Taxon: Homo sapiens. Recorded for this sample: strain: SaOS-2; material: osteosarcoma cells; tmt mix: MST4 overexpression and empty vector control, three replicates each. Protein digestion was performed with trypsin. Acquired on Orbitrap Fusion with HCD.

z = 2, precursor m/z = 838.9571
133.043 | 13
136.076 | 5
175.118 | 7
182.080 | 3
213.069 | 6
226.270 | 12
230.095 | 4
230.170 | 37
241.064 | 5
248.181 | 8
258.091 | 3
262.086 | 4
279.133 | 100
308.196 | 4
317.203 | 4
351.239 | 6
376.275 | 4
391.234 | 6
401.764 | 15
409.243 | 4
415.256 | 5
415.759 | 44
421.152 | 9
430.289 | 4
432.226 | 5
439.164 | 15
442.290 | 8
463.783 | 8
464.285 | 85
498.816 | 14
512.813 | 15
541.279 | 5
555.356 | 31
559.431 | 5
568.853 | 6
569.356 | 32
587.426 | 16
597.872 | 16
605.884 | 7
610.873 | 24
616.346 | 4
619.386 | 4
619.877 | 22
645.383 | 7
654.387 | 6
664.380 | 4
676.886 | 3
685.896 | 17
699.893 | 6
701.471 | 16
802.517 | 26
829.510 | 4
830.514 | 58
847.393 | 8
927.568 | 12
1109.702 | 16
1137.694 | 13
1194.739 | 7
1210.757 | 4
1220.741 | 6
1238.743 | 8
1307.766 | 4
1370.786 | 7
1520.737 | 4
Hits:
1. [+229.1629]-K[+229.1629]NEPPLTC[+57.0215]PY, 99%
Elemental formula: C70[13C]8H123N15[15N]2O21S; Calculated mass: 1675.9009 Da; Precursor mass error: -0.8 ppm; Share of listed intensity explained: 56%; Bond coverage: 9 of 9; From protein: Translocation protein SEC63 homolog (SEC63, Q9UGP8); Protein positions: 288-297; Organism: Homo sapiens; Observed mass: 1675.900 Da
Fragment annotation:
133.043 | 13 [immonium C(cam)]
136.076 | 5 [immonium Y]
175.118 | 7 [unknown]
182.080 | 3 [y1]
213.069 | 6 [unknown]
226.270 | 12 [unknown]
230.095 | 4 [int. C[+57.0215]P-CO]
230.170 | 37 [cleaved tag]
241.064 | 5 [unknown]
248.181 | 8 [unknown]
258.091 | 3 [int. C[+57.0215]P]
262.086 | 4 [int. TC[+57.0215]]
279.133 | 100 [y2]
308.196 | 4 [int. PPL]
317.203 | 4 [unknown]
351.239 | 6 [unknown]
376.275 | 4 [unknown]
391.234 | 6 [unknown]
401.764 | 15 [unknown]
409.243 | 4 [int. PPLT]
415.256 | 5 [unknown]
415.759 | 44 [unknown]
421.152 | 9 [y3-H2O]
430.289 | 4 [unknown]
432.226 | 5 [unknown]
439.164 | 15 [y3]
442.290 | 8 [unknown]
463.783 | 8 [unknown]
464.285 | 85 [unknown]
498.816 | 14 [unknown]
512.813 | 15 [b5^2]
541.279 | 5 [unknown]
555.356 | 31 [unknown]
559.431 | 5 [a1]
568.853 | 6 [unknown]
569.356 | 32 [b6^2]
587.426 | 16 [b1]
597.872 | 16 [unknown]
605.884 | 7 [unknown]
610.873 | 24 [b7-H2O^2]
616.346 | 4 [unknown]
619.386 | 4 [unknown]
619.877 | 22 [b7^2]
645.383 | 7 [unknown]
654.387 | 6 [unknown]
664.380 | 4 [unknown]
676.886 | 3 [unknown]
685.896 | 17 [unknown]
699.893 | 6 [b8^2]
701.471 | 16 [b2]
802.517 | 26 [a3]
829.510 | 4 [unknown]
830.514 | 58 [b3]
847.393 | 8 [y7]
927.568 | 12 [b4]
1109.702 | 16 [a6]
1137.694 | 13 [b6]
1194.739 | 7 [unknown]
1210.757 | 4 [a7]
1220.741 | 6 [b7-H2O]
1238.743 | 8 [b7]
1307.766 | 4 [unknown]
1370.786 | 7 [unknown]
1520.737 | 4 [unknown]